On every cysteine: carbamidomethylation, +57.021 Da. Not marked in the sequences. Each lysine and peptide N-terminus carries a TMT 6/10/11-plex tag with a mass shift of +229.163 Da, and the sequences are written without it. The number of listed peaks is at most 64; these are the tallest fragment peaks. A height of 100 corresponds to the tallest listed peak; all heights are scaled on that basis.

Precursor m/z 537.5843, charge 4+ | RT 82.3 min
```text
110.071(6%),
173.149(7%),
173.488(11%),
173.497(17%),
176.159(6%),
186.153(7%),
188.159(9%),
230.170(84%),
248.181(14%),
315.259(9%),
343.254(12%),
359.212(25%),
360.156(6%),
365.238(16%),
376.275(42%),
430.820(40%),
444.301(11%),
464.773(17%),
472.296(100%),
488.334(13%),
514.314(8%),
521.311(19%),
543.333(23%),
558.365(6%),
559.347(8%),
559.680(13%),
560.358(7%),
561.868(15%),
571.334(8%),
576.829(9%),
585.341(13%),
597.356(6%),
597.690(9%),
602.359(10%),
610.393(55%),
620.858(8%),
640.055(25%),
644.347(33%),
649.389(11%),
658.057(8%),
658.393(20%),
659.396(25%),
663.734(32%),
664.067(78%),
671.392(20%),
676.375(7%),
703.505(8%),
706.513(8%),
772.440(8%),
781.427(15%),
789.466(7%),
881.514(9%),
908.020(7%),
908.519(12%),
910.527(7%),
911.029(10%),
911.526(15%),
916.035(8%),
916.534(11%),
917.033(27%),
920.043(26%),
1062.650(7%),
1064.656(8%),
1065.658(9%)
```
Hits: not identified

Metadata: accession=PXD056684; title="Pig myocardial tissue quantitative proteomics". Species of origin: Sus scrofa domesticus. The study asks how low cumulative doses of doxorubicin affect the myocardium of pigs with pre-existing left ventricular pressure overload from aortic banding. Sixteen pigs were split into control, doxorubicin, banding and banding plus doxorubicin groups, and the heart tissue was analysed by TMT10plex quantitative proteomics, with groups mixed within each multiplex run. Conditions of this sample: strain: Large White; material: myocardial tissue. Proteins were subjected to digestion with trypsin. The instrument in this experiment was Orbitrap Fusion; ions were fragmented by HCD.